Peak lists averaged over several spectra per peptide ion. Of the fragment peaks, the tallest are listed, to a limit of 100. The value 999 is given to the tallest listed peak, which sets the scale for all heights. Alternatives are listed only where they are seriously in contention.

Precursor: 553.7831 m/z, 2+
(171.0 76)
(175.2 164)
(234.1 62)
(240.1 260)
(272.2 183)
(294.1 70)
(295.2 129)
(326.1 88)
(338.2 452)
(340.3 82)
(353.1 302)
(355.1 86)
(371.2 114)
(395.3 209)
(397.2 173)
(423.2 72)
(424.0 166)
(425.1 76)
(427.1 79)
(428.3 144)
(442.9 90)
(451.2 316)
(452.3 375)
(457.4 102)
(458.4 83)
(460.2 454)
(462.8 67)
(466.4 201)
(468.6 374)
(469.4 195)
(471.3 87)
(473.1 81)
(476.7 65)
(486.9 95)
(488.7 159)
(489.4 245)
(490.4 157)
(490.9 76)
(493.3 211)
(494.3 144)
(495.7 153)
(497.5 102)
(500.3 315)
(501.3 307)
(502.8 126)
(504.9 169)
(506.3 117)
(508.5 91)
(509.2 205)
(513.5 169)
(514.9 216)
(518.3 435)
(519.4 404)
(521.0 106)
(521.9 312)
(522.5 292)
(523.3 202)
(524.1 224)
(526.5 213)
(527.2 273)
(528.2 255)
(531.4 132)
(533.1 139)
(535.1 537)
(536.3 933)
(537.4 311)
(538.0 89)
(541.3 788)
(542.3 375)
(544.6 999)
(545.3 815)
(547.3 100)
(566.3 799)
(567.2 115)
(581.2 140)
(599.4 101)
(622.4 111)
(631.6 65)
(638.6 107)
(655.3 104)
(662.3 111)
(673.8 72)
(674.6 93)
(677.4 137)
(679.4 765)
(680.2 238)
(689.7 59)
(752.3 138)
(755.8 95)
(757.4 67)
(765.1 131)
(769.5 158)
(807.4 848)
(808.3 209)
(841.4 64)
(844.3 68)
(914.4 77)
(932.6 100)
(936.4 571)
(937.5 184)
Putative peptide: AVEQLNNYR
Est. probability: 0.99
PTMs: none; Calculated mass: 1105.5516 Da; Explained intensity: 35%; Protein's organism: Schizosaccharomyces pombe; Order not fixed by the main ion series: none
Marked peaks:
171.0 b2
175.2 y1
272.2 a3
338.2 y2
340.3 y5++
428.3 b4
452.3 y3
518.3 y8++
541.3 b5
542.3 b5 isotope
544.6 precursor-H2O++
566.3 y4
567.2 y4 isotope
655.3 b6
662.3 y5-NH3
679.4 y5
807.4 y6
808.3 y6 isotope
914.4 b8-H2O
936.4 y7
937.5 y7 isotope

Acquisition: Sample source (organism): Schizosaccharomyces pombe. Fragmentation: CID. Fragments were measured at unit resolution, so match them within 0.5 m/z.